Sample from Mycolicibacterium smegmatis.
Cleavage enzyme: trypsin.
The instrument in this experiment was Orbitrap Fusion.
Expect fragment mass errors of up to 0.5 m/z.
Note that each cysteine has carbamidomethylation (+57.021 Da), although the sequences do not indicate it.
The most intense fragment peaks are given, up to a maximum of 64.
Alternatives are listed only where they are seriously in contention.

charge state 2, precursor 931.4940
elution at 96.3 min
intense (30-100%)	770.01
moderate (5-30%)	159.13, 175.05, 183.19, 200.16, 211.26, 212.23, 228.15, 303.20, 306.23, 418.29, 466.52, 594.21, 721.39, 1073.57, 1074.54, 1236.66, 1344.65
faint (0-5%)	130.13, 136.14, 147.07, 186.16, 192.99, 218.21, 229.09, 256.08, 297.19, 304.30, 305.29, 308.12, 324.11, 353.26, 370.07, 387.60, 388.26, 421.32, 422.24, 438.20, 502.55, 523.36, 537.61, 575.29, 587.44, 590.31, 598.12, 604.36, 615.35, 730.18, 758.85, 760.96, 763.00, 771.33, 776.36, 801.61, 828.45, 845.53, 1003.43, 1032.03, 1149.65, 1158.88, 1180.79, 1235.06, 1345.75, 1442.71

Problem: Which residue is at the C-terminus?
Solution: Arginine, symbol R.

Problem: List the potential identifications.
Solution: LPLPPGTLPTVWGDDQR, probability 99%

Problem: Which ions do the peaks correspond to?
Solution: 159.13: imm. W | 175.05: y1 | 183.19: a2 | 211.26: b2 | 303.20: y2 | 306.23: b3-H2O | 324.11: b3 | 418.29: y3 | 421.32: b4 | 575.29: b6 | 590.31: y5 | 721.39: y13^2 | 770.01: y14^2 | 776.36: y6 | 1073.57: y9 | 1074.54: y9+i | 1344.65: y12 | 1345.75: y12+i